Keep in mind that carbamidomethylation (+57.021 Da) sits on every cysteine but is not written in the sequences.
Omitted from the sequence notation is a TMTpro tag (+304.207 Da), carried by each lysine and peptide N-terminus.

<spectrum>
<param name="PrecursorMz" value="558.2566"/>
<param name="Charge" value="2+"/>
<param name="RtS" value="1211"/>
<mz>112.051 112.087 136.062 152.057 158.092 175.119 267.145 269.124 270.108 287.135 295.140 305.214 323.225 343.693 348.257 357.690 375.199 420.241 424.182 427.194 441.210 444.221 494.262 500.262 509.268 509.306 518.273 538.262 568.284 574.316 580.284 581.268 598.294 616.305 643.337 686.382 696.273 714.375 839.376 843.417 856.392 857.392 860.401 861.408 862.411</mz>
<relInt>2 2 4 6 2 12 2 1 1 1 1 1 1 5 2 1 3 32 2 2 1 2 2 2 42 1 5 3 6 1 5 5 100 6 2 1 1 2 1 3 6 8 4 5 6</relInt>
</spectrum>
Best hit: DPGS[+79.9663]AER
Reliability: 99%
Precursor error: +0.5 ppm | Intensity explained: 67% | Cleavages seen: 4 of 6 | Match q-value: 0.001 | Precursor neutral mass: 1114.499 Da
Fragment annotation: y6-H3PO4 at 598.294; precursor-H3PO4²⁺ at 509.268; b1 at 420.241; y1 at 175.119; y3 at 375.199; b6-H3PO4 at 843.417; y4-H3PO4 at 444.221; b4-H3PO4 at 643.337; b5-H3PO4 at 714.375; Imm-R-NH3 at 112.087; y1-NH3 at 158.092; cleaved tag at 305.214; b3 at 574.316; y6 at 696.273; y2-NH3 at 287.135

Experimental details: The specimen is from Homo sapiens. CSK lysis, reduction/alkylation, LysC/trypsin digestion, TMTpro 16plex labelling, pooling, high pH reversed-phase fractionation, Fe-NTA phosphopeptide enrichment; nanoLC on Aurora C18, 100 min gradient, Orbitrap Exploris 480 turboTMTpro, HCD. The sample: strain: HEC-50B; material: cells; time: 12 days culture; extract: phosphopeptides (Fe-NTA enrichment); mixed conditions: wild type and MAPK14 knockout, 2D monolayer and 3D spheroid; fraction: 2. Proteolysis: trypsin. Acquisition details: instrument Orbitrap Exploris 480, fragmentation HCD.